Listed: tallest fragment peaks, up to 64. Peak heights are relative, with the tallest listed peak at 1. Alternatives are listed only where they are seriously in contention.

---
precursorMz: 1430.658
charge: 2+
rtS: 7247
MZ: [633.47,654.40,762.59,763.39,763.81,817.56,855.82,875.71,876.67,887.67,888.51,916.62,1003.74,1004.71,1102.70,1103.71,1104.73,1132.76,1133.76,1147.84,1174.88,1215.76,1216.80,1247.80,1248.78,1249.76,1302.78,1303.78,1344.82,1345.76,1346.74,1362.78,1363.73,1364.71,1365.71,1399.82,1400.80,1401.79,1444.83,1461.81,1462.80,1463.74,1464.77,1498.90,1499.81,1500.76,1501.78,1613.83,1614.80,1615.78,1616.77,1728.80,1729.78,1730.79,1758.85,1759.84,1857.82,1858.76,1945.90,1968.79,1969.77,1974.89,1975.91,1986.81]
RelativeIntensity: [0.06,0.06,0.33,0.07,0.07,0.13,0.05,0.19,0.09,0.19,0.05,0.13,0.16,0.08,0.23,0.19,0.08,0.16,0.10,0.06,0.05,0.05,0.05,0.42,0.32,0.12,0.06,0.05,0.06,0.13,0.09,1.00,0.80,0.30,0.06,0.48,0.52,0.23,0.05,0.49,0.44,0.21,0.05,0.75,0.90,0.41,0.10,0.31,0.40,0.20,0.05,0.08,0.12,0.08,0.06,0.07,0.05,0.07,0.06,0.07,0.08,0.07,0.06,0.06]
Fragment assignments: y5 654.40; y6 817.56; y7 916.62; y8 1102.70; y9 1215.76; y10 1302.78; y11 1399.82; y12 1498.90; y13 1613.83; y14 1728.80; b4 633.47; b5 762.59; b6 875.71; b7 1003.74; b8 1132.76; b9 1247.80; b10 1362.78; b11 1461.81; b10-H2O 1344.82; b10-NH3 1345.76; b11-NH3 1444.83; b5 isotope 763.39; b6 isotope 876.67; b7 isotope 1004.71; y8 isotope 1103.71; b8 isotope 1133.76; b9 isotope 1248.78; y10 isotope 1303.78; b10-NH3 isotope 1346.74; b10 isotope 1363.73; y11 isotope 1400.80; b11 isotope 1462.80
Best candidate: (+229.16)-GNTMEIQEDDVPSLWVYGFC(+57.02)DR, 0.99
Mods: a TMT 6/10/11-plex tag on the N-terminus and carbamidomethylation on C20 | Monoisotopic mass: 2859.3047 Da | Explained intensity: 64% | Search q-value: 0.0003 | Protein: Beta-crystallin B1 (CRYBB1, P07318) | Location: 162-183 | Organism: Bos taurus | Precursor neutral mass: 2859.301 Da | Residues whose order the peaks leave open: G1-M4, G18-R22

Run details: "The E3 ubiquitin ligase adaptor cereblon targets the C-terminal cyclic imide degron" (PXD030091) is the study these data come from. Species listed for the study: Homo sapiens and Bos taurus. The sample: material: eye lens; extract: tryptic peptides, high-pH reversed-phase fraction; fraction: 4. Cleavage enzyme: trypsin. Fragmentation was carried out by CID, with Orbitrap Fusion Lumos as the instrument. Fragment masses are of low resolution, good to about 0.5 m/z.